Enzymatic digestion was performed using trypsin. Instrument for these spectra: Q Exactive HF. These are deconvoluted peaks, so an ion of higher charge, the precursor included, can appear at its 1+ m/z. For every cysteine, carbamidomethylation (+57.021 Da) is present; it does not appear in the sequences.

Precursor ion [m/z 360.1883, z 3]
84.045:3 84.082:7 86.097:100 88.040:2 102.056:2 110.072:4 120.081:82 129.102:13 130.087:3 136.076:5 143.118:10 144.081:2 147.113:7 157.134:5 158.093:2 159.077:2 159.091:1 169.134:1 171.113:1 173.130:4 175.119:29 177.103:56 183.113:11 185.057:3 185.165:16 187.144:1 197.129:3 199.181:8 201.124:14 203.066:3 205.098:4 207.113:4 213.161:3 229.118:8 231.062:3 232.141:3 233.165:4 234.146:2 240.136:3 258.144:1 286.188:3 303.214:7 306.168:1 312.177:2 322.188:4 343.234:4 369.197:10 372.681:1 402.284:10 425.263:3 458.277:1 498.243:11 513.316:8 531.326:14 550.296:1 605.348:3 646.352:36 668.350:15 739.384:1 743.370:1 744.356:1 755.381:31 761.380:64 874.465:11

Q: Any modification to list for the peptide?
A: No, none.

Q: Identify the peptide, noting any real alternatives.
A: GFIDDEVKR
Estimated confidence: firm
Also possible: none

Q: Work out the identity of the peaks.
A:
m/z 84.045: immonium E-H2O
m/z 84.082: immonium K-NH3
m/z 86.097: immonium L/I
m/z 88.040: immonium D
m/z 102.056: immonium E
m/z 120.081: immonium F
m/z 158.093: y1-NH3
m/z 175.119: y1
m/z 177.103: a2
m/z 201.124: internal ID-CO
m/z 203.066: internal DD-CO
m/z 205.098: b2
m/z 229.118: internal ID
m/z 231.062: internal DD
m/z 286.188: y2-NH3
m/z 303.214: y2
m/z 372.681: y6-NH3²⁺
m/z 402.284: y3
m/z 513.316: y4-H2O
m/z 531.326: y4
m/z 646.352: y5
m/z 743.370: y6-H2O
m/z 744.356: y6-NH3
m/z 761.380: y6
m/z 874.465: y7